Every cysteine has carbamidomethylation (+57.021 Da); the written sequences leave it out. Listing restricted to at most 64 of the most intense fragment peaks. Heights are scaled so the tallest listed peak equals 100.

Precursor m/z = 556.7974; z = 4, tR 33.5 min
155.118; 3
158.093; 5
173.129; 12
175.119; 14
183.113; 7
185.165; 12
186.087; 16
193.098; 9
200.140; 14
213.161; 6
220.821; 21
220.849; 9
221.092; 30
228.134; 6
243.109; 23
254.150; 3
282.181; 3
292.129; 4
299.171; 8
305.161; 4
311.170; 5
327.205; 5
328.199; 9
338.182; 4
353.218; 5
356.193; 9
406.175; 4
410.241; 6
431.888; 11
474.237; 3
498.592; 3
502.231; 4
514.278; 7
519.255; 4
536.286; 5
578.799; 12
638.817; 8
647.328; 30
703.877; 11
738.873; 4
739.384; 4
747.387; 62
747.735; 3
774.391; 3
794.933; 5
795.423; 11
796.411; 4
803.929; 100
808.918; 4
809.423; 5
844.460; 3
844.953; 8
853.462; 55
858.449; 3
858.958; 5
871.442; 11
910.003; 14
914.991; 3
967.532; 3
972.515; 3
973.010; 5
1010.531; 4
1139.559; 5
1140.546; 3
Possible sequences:
  YGANLVLSIHERPTGFFFR (secure)
Modifications: none; Molecular formula: C105H154N28O26; Monoisotopic mass: 2223.1589 Da; Mass error: +0.7 ppm; Backbone bonds with an ion: 13 of 18; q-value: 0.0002; Protein match: Heat shock protein (BN1205_022700, A0A125YY58); Precursor neutral mass: 2223.160 Da; Residues the ladder does not order: Y1-G2, T14-F18
Peak assignments:
155.118; 3 = ?
158.093; 5 = y1-NH3+
173.129; 12 = ?
175.119; 14 = y1+
183.113; 7 = ?
185.165; 12 = internal-LV-CO
186.087; 16 = internal-AN
193.098; 9 = a2+
200.140; 14 = internal-NL-CO
213.161; 6 = internal-LV
220.821; 21 = ?
220.849; 9 = ?
221.092; 30 = b2+
228.134; 6 = internal-NL
243.109; 23 = internal-GAN
254.150; 3 = ?
282.181; 3 = ?
292.129; 4 = b3+
299.171; 8 = internal-ANL
305.161; 4 = y2-NH3+
311.170; 5 = ?
327.205; 5 = internal-NLV
328.199; 9 = ?
338.182; 4 = internal-SIH
353.218; 5 = ?
356.193; 9 = internal-GANL
406.175; 4 = b4+
410.241; 6 = ?
431.888; 11 = y10+++
474.237; 3 = ?
498.592; 3 = y12+++
502.231; 4 = b5-NH3+
514.278; 7 = y8++
519.255; 4 = b5+
536.286; 5 = y13+++
578.799; 12 = y9++
638.817; 8 = y10-NH3++
647.328; 30 = y10++
703.877; 11 = y11++
738.873; 4 = y12-NH3++
739.384; 4 = ?
747.387; 62 = y12++
747.735; 3 = ?
774.391; 3 = y6+
794.933; 5 = ?
795.423; 11 = y13-NH3++
796.411; 4 = b15-NH3++
803.929; 100 = y13++
808.918; 4 = ?
809.423; 5 = ?
844.460; 3 = y14-H2O++
844.953; 8 = y14-NH3++
853.462; 55 = y14++
858.449; 3 = ?
858.958; 5 = ?
871.442; 11 = y7+
910.003; 14 = y15++
914.991; 3 = ?
967.532; 3 = ?
972.515; 3 = ?
973.010; 5 = ?
1010.531; 4 = y8-NH3+
1139.559; 5 = y9-NH3+
1140.546; 3 = ?

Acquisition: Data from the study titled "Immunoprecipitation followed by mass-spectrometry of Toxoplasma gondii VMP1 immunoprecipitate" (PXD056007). Species of origin: Toxoplasma gondii RH. Sample conditions: strain: RH TIR1; material: tachyzoites grown in human foreskin fibroblasts; genotype: VMP1 auxin-inducible degron, HA-tagged; treatment: no auxin (IAA); time: 48 h post-infection; extract: anti-HA immunoprecipitate. Digestion protease: trypsin. Precursors were fragmented using HCD; instrument: Q Exactive HF.